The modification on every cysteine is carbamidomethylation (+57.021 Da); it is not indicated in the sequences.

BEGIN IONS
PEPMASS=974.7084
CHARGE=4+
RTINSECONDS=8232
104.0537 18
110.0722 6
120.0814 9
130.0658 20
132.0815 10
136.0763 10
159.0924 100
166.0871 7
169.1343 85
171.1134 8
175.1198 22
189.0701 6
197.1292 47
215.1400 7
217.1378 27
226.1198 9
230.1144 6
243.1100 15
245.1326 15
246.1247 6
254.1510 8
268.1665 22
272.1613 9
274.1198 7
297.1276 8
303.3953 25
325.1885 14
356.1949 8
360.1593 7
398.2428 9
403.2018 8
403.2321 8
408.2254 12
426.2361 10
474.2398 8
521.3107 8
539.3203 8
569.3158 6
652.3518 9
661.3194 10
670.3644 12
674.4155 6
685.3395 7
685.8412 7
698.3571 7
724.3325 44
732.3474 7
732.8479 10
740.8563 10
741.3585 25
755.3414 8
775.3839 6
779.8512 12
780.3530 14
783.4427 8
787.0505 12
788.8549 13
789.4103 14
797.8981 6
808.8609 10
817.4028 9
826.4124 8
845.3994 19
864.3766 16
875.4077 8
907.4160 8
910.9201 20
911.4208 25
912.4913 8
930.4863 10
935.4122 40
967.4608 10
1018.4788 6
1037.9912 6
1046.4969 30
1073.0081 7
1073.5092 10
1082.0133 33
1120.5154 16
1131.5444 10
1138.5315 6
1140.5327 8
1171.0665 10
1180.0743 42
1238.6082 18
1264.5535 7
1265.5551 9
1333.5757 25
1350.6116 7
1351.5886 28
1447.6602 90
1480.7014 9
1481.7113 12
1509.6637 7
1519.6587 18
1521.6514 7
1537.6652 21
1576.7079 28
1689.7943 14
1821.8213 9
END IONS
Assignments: imm W at 159.0924, y12 at 1447.6602, PV-28 internal at 169.1343, PV internal at 197.1292, y12^2 at 724.3325, y21^2 at 1180.0743, b8 at 935.4122, y19^2 at 1082.0133, y18^2 at 1046.4969, b12 at 1351.5886, y13 at 1576.7079, a2 at 217.1378, b12-18 at 1333.5757, y15^2+i at 911.4208, y1 at 175.1198, PVA internal at 268.1665, b13 at 1537.6652, y15^2 at 910.9201, y14^2 at 845.3994, imm M at 104.0537, b13-18 at 1519.6587, y9 at 1120.5154, b7 at 864.3766, b2 at 245.1326, y6 at 789.4103, PVAG internal at 325.1885, y13-18^2+i at 780.3530, y14 at 1689.7943, y13^2 at 788.8549, y21^3 at 787.0505, y13-18^2 at 779.8512, y20^2 at 1131.5444, y16^2 at 967.4608, y21-18^2 at 1171.0665, imm Y at 136.0763, PVAGT internal at 426.2361, b14-18^2 at 808.8609, y19-17^2 at 1073.5092, y5 at 661.3194, GTL internal at 272.1613, imm F at 120.0814, b11+i at 1265.5551, PVAGTL internal at 539.3203, GTL-18 internal at 254.1510, GTLM internal at 403.2018, a8 at 907.4160, VA internal at 171.1134, y3 at 403.2321, TL internal at 215.1400, b11 at 1264.5535, a13 at 1509.6637, SW internal at 274.1198, y11 at 1350.6116, y19-18^2 at 1073.0081, b3 at 360.1593, imm H at 110.0722, AGT internal at 230.1144, y18-17^2 at 1037.9912, SW-28 internal at 246.1247
Assignment: LMDYGFHAPTMSWPVAGTLMIEPTESEDKEELDR [99%]
PTMs: none
Elemental formula: C171H259N41O57S3
Calculated mass: 3894.7791 Da
Mass error: +6.5 ppm
Share of listed intensity explained: 74%
Cleavages seen: 21 of 33
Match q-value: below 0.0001
Protein's organism: Drosophila melanogaster
Measured neutral mass: 3894.804 Da

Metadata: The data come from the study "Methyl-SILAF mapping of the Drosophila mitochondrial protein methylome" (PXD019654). The material is from Drosophila melanogaster. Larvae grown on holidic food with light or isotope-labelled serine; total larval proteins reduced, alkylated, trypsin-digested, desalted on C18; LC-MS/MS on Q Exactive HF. Proteins were cut into peptides with trypsin. Method used for fragmentation: HCD.